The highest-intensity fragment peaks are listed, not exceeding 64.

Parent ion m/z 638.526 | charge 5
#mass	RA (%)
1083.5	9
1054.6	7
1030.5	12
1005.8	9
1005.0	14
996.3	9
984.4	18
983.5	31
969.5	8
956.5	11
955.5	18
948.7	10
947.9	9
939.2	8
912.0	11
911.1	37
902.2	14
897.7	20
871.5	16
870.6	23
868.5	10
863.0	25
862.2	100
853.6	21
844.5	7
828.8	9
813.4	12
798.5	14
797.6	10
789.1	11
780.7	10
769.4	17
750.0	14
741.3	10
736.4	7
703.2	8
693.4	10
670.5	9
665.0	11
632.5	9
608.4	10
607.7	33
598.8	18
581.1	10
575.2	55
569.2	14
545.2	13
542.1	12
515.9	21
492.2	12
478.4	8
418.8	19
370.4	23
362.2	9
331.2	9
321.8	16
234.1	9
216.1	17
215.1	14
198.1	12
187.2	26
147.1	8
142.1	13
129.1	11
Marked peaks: 147.1 -> y1 +K, 234.1 -> y2 +S, 1030.5 -> y10, 515.9 -> y10++, 798.5 -> y15++, 911.1 -> y17++ +PQ, 607.7 -> y17+++, 703.2 -> y20+++ +NTA, 736.4 -> y21+++ +V, 215.1 -> b2 +LT, 545.2 -> b5 +SSR, 321.8 -> b6++ +P, 370.4 -> b7++ +P, 418.8 -> b8++ +P, 983.5 -> b9 +F, 492.2 -> b9++, 542.1 -> b10++ +V, 797.6 -> b15++, 129.1 -> y1-H2O, 216.1 -> y2-H2O, 813.4 -> y16-H3PO4++, 187.2 -> a2, 598.8 -> b11++ or y18-H3PO4+++, 862.2 -> y17-H3PO4++ or y16++, 984.4 -> b9 iso1
Best match: LTSSRPPPFVNTAPQGGRKS[Phospho]PSRPNSSASK
How sure: good
Modified residues: phosphorylation on S20; Calculated mass: 3187.5888 Da; Share of listed intensity explained: 50%; Backbone bonds with an ion: 12 of 29; Protein: Gap junction alpha-4 protein (Gja4, P28235); Protein positions: 300-329; Residues whose order the peaks leave open: L1-T2, S3-R5, N11-A13, P14-Q15, G16-S20, P21-A28

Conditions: The analysed material came from Mus musculus. The study maps phosphorylation sites on connexin 37 that regulate growth arrest, proliferation or death. Rat insulinoma cells inducibly expressing mouse Cx37 were induced with doxycycline for 24 h, left untreated or treated with a PKC activator (phorbol ester) or a PKC inhibitor (bisindolylmaleimide), and Cx37 was immunoprecipitated for phosphosite mapping. Sample conditions: strain: iRin37-WT (rat insulinoma cell line); material: cells, immunoprecipitated Cx37 gel band; genotype: doxycycline-inducible wild type Cx37; time: 24 h doxycycline induction; extract: Cx37 immunoprecipitation, in-gel trypsin digest. Mass spectrometer used: Orbitrap Fusion Lumos. Fragment m/z values are accurate only to about 0.5.